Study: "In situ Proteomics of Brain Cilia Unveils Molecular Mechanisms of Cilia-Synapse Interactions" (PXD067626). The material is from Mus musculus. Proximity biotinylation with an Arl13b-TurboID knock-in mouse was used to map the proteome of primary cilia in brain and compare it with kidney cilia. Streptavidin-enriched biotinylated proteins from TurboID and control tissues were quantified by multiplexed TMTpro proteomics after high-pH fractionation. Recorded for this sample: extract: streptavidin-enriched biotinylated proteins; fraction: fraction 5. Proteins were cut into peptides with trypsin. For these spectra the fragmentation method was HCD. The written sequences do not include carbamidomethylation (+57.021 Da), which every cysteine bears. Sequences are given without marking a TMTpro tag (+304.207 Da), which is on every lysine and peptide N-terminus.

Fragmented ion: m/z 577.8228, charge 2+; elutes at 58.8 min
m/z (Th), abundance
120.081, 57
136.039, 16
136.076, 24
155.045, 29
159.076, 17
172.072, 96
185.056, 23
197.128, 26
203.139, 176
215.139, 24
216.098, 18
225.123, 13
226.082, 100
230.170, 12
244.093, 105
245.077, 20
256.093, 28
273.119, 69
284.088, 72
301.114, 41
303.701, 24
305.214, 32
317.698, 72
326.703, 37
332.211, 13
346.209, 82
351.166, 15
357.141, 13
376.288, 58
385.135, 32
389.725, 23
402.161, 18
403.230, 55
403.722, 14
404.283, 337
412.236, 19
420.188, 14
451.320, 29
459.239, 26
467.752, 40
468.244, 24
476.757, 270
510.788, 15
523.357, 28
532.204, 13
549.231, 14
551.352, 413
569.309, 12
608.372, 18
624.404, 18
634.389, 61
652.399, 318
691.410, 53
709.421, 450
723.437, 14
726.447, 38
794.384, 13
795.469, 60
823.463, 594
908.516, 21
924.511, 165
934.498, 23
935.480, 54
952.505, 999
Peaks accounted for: y2+ +LA = 203.139, b1+ +V = 404.283, b2+ +F = 551.352, b3+ +T = 652.399, b4+ +G = 709.421, b5+ +N = 823.463, b6+ +E = 952.505, b3-H2O+ = 634.389, b4-H2O+ = 691.410, b6-H2O+ = 934.498, b6-NH3+ = 935.480, a1+ = 376.288, a2+ = 523.357, a3+ = 624.404, a5+ = 795.469, a6+ = 924.511, prec-NH3++ = 569.309, TG internal = 159.076, GN internal = 172.072, NE-CO internal = 216.098, NE-H2O internal = 226.082, NE internal = 244.093, TGN internal = 273.119, GNE internal = 301.114, TGNE internal = 402.161, FTGN internal = 420.188, imm. F = 120.081, cleaved tag = 305.214
Putative IDs: {"VFTGNELA": 0.99}
Modified residues: only the fixed ones
Chemical formula: C46[13C]7H84N10[15N]2O16
Theoretical neutral mass: 1153.6304 Da
Mass error: +0.6 ppm
Matched intensity: 78%
Cleavages seen: 6 of 7
Organism: Mus musculus